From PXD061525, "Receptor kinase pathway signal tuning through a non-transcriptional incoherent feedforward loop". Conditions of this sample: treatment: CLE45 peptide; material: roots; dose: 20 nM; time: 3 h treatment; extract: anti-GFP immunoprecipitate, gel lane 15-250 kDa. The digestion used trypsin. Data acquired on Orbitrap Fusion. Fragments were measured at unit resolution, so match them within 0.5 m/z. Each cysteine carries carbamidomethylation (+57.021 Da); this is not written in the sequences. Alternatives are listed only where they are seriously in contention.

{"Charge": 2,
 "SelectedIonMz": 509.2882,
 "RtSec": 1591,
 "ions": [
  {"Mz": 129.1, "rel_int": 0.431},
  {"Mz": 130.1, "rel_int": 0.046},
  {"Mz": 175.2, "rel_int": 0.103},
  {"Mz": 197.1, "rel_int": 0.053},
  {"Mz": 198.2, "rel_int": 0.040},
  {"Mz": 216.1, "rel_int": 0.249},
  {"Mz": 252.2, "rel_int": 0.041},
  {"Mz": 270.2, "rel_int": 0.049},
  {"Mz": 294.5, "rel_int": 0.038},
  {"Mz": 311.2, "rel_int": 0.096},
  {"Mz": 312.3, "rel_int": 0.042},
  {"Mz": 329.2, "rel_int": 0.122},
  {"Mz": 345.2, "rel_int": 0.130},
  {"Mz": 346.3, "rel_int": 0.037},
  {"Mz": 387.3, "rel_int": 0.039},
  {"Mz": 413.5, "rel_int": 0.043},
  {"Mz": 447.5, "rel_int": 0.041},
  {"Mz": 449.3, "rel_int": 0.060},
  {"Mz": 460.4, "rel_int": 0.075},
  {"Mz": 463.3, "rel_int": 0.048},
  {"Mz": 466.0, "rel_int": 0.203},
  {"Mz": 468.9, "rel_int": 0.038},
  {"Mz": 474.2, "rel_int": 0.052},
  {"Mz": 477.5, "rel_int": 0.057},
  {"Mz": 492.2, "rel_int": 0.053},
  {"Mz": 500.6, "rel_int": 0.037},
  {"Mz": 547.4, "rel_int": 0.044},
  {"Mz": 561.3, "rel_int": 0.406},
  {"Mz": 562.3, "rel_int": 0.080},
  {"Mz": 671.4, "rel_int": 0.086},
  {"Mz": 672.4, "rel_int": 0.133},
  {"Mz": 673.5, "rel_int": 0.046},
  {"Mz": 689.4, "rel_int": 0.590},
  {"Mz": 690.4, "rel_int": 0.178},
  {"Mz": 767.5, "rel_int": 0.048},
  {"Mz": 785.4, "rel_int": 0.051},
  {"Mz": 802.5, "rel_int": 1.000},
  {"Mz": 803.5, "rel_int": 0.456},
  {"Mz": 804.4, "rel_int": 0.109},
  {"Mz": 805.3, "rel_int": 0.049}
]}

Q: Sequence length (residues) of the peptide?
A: It has 9 residues.

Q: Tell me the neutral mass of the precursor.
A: Mass (neutral) 1016.562 Da, computed as (m/z − 1.00728) × 2.

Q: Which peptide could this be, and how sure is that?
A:
- SKLQSEAVR, 99%

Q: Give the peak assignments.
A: 802.5: y7, 689.4: y6, 803.5: y7+i, 561.3: y5, 216.1: b2, 466.0: y8^2, 690.4: y6+i, 345.2: y3, 329.2: b3, 175.2: y1, 311.2: b3-H2O, 671.4: y6-H2O, 562.3: y5+i, 474.2: y4, 785.4: y7-NH3

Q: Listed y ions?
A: y1, y3, y4, y5, y6, y7 and y8.